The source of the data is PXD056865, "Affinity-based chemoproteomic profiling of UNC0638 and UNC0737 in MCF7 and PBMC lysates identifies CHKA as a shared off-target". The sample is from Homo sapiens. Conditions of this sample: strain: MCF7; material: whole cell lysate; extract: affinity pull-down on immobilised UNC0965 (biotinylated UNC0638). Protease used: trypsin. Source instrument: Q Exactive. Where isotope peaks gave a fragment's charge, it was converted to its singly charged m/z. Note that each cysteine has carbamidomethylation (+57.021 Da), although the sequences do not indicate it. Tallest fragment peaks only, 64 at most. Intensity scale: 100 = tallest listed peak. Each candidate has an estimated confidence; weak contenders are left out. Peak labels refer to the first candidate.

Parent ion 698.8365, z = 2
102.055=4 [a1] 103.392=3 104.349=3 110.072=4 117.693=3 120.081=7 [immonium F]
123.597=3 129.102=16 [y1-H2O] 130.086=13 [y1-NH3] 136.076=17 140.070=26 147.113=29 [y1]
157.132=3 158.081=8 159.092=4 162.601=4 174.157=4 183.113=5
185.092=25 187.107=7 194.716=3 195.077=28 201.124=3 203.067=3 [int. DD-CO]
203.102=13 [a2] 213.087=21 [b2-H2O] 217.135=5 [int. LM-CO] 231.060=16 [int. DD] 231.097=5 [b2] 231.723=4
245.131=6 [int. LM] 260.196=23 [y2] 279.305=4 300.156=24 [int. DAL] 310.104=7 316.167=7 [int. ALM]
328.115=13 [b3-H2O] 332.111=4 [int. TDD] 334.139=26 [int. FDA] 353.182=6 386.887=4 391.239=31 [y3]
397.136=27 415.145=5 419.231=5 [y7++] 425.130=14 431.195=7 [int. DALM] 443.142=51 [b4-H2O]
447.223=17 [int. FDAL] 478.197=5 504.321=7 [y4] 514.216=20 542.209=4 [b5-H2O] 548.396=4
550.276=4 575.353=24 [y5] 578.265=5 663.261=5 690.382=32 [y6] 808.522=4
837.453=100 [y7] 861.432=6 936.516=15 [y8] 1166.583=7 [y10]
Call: ETDDVFDALMLK [0.99]
Modified residues: none
Molecular formula: C61H97N13O22S
Explained intensity: 66%
Backbone bonds with an ion: 9 of 11
Taxon: Homo sapiens
Measured neutral mass: 1395.658 Da
Residues the ladder does not order: E1-T2